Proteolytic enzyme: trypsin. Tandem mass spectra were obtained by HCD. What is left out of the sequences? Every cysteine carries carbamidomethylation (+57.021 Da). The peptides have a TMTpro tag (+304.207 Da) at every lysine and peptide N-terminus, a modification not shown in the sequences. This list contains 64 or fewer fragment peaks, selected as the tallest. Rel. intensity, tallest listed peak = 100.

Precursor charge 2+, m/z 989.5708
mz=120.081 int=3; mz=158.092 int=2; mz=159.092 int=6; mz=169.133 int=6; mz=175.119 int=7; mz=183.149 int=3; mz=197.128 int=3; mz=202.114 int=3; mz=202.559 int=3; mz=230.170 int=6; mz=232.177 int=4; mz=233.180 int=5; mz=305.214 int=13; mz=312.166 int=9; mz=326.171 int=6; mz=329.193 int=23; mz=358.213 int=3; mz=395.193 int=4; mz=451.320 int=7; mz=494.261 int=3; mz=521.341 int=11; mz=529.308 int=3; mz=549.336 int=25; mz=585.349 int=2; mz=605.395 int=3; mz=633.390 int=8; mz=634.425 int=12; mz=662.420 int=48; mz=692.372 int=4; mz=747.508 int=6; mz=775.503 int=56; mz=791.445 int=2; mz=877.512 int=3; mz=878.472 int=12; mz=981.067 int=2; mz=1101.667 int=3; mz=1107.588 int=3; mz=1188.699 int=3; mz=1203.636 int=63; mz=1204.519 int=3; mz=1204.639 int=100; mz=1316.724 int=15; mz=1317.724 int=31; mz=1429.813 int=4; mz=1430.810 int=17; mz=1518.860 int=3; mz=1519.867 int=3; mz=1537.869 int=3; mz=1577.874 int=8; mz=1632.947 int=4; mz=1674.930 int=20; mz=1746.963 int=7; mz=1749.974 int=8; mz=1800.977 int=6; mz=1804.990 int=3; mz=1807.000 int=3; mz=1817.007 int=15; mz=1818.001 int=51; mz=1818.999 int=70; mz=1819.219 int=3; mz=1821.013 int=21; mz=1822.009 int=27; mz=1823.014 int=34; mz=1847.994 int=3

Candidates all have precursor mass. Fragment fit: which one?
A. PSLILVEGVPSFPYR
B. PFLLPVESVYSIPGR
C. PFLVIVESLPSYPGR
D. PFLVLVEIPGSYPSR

Choice B (PFLLPVESVYSIPGR). Ion types: b and y; matched: 1 for A, 12 for B, 6 for C and 5 for D.

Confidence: 0.99
Ion assignments: y1 at 175.119 | y3 at 329.193 | y5 at 529.308 | y6 at 692.372 | y7 at 791.445 | y8 at 878.472 | y11 at 1203.636 | y12 at 1316.724 | y13 at 1429.813 | b2 at 549.336 | b3 at 662.420 | b4 at 775.503 | y1-NH3 at 158.092 | y3-NH3 at 312.166 | b11-H2O at 1518.860 | a2 at 521.341 | a3 at 634.425 | a4 at 747.508 | int(PVE) at 326.171 | imm(F) at 120.081 | intact tag at 305.214 | b11-H2O isotope at 1519.867